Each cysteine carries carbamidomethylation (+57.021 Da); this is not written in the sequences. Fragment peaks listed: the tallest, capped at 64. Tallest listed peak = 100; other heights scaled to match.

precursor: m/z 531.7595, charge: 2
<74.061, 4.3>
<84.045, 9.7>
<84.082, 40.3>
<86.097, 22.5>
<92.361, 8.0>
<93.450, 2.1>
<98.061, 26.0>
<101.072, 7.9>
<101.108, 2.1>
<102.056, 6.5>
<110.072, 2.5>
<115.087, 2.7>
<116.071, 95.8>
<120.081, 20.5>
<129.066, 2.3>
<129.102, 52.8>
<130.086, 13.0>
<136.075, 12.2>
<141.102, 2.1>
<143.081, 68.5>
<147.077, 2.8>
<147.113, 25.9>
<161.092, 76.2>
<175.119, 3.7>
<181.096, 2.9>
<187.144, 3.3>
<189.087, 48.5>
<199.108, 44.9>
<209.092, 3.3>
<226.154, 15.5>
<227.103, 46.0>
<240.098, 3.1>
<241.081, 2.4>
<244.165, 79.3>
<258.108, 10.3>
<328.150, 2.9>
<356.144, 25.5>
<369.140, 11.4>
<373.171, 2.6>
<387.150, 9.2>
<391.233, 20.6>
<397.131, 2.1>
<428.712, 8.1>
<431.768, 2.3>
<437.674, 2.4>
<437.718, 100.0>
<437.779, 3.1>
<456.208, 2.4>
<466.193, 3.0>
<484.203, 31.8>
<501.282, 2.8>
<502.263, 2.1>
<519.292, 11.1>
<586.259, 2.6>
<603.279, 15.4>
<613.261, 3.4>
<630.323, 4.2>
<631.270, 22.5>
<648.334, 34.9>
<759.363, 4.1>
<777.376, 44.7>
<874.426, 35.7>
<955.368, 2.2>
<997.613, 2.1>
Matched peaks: imm. E-H2O at 84.045, imm. K-NH3 at 84.082, imm. Q at 101.072, imm. K at 101.108, imm. E at 102.056, imm. F at 120.081, y(1)-H2O at 129.102, y(1)-NH3 at 130.086, y(1) at 147.113, a(2) at 161.092, int TP-H2O at 181.096, b(2) at 189.087, int TP at 199.108, int PE-H2O at 209.092, y(2)-H2O at 226.154, int PE at 227.103, int EQ-H2O at 240.098, y(2) at 244.165, int EQ at 258.108, int TPE at 328.150, int PEE at 356.144, int EEQ-H2O at 369.140, int EEQ at 387.150, y(3) at 391.233, y(7)-H2O 2+ at 428.712, y(7) 2+ at 437.718, int PEEQ at 484.203, y(4)-H2O at 501.282, y(4)-NH3 at 502.263, y(4) at 519.292, y(5)-H2O at 630.323, int PEEQF at 631.270, y(5) at 648.334, y(6)-H2O at 759.363, y(6) at 777.376, y(7) at 874.426
Likeliest peptide: STPEEQFPK
P(correct): 0.99
Modified residues: none
Chemical formula: C47H71N11O17
Theoretical neutral mass: 1061.5029 Da
Explained intensity: 74%
Backbone bonds with an ion: 7 of 8
Measured neutral mass: 1061.504 Da
Order taken from the database: S1-T2

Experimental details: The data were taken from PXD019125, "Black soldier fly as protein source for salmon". Organism(s): Salmo salar. Sample details: material: skin mucus; time: 7 weeks of feeding. Cleavage enzyme: trypsin. Spectra from Q Exactive, fragmentation method HCD.